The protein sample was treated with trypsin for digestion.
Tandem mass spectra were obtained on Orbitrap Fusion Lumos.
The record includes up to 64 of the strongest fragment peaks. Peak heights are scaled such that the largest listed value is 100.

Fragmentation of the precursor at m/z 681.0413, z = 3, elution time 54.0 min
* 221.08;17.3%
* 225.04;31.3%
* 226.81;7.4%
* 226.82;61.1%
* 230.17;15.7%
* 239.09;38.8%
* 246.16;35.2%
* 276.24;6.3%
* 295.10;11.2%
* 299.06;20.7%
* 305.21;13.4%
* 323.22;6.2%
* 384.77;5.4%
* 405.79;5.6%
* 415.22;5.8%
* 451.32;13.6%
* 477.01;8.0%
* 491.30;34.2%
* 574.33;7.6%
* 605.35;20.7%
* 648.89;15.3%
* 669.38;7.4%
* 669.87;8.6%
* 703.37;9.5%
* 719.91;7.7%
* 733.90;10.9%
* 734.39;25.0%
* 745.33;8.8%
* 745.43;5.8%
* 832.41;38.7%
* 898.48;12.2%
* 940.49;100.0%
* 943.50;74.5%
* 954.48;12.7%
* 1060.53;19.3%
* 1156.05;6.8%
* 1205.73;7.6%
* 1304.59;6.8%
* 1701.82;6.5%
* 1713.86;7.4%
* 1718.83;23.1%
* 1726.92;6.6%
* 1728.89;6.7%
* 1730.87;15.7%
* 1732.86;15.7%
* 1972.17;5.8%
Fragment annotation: [(246.16, "y2"), (574.33, "y5"), (703.37, "y6"), (832.41, "y7"), (1060.53, "y9"), (1304.59, "y11"), (491.30, "b3^2+"), (605.35, "b5^2+"), (669.87, "b6^2+"), (734.39, "b7^2+"), (898.48, "b10^2+"), (305.21, "whole tag")]
Candidate: (+304.21)-K(+304.21)EDIDQ(+0.98)EITNAR
How sure: 0.95
PTMs: a TMTpro tag on the N-terminus, a TMTpro tag on K1 and deamidation on Q6 | Calculated monoisotopic mass: 2040.0984 Da | Share of listed intensity explained: 28% | Cleavages seen: 6 of 11 | Species: Bdellovibrio bacteriovorus | Residues whose order the peaks leave open: E2-D3, I4-D5, I8-N10, A11-R12